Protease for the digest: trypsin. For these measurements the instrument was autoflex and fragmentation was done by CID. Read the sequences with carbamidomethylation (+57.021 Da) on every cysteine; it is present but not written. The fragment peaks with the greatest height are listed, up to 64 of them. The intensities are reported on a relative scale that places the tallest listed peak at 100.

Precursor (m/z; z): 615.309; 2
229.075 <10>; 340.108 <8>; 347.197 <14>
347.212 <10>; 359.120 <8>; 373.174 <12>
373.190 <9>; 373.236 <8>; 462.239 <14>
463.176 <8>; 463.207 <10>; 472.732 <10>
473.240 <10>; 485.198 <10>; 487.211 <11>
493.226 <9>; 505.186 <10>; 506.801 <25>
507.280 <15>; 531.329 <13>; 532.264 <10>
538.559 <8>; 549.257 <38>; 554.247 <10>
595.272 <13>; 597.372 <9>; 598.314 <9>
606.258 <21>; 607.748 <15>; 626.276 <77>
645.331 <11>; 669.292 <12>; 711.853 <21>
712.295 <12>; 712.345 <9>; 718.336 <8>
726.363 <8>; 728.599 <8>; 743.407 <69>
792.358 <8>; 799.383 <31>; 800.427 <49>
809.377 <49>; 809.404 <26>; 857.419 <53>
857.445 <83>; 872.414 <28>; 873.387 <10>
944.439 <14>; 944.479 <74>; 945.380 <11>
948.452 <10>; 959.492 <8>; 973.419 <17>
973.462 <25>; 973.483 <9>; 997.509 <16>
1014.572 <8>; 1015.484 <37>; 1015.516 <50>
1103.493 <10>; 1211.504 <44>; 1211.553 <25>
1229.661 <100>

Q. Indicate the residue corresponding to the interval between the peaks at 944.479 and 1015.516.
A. Gap of 71.037 observed, consistent with residue mass 71.037 for alanine (A).

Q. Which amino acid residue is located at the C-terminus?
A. Arginine, symbol R.

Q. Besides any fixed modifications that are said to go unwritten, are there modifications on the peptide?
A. No, nothing to report.

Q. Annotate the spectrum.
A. 347.197 y3 +ATR, 531.329 y5 +AL, 743.407 y7 +PD, 800.427 y8 +G, 857.445 y9 +G, 944.479 y10 +S, 1015.516 y11 +A, 373.174 b4, 487.211 b6 +GG, 997.509 y11-H2O

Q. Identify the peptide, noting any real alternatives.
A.
- DVASGGPDALATR [0.99]

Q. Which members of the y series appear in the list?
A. y3, y5, y7, y8, y9, y10 and y11.